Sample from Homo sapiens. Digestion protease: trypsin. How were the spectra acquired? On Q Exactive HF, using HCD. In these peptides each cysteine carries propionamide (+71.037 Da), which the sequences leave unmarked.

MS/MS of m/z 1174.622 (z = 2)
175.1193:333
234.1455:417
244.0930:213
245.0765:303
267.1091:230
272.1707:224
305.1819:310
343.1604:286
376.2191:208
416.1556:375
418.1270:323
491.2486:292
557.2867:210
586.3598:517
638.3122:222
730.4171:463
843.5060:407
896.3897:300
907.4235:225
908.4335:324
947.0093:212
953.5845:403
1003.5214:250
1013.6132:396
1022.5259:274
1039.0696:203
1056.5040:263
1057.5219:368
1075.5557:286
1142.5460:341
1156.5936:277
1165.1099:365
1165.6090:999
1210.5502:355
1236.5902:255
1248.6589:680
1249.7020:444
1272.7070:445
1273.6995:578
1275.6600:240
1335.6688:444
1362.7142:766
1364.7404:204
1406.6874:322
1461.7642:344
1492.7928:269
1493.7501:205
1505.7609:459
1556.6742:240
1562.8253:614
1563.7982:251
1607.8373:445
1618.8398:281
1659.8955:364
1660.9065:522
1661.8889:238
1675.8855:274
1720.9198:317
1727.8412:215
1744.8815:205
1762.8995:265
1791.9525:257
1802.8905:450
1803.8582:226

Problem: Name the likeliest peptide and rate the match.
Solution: N[Deamidated]GVALTALDQDHVAVLGSPLAASK (confidence 95%)

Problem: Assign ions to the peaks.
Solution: 234.1455 = y2 | 244.0930 = internal DQ | 305.1819 = y3 | 343.1604 = b4 | 376.2191 = y4 | 557.2867 = b6 | 586.3598 = y6 | 730.4171 = y8 | 843.5060 = y9 | 947.0093 = y19 2+ | 1013.6132 = y11 | 1022.5259 = b21 2+ | 1039.0696 = y21 2+ | 1165.6090 = parent-H2O 2+ | 1236.5902 = b12 | 1249.7020 = y13 | 1335.6688 = b13 | 1364.7404 = y14 | 1406.6874 = b14 | 1492.7928 = y15 | 1505.7609 = b15 | 1607.8373 = y16 | 1618.8398 = b16 | 1675.8855 = b17 | 1720.9198 = y17 | 1744.8815 = b18-H2O | 1762.8995 = b18 | 1791.9525 = y18

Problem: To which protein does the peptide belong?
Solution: Nucleolar protein 11 (NOL11, Q9H8H0), residues 261 to 284.